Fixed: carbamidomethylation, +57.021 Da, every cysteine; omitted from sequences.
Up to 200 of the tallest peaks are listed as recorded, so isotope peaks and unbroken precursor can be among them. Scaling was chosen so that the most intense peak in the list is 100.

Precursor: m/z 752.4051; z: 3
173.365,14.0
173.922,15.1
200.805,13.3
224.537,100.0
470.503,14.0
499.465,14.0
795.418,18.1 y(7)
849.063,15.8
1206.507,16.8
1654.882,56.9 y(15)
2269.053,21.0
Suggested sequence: YGGPIIGGIRDFITGAFMLTR (weak, 60%); alternatively none of these (weak, 40%)

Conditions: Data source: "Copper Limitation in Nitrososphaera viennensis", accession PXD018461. The sample originates from Nitrososphaera viennensis EN76. The sample: strain: EN76; material: cells; treatment: copper limitation (TETA chelator); time: 13 days; extract: TRIzol protein extract. Protease for the digest: trypsin. The instrument was Q Exactive Plus. Processing: isotope clusters collapsed and converted to charge 1; other peaks left as measured.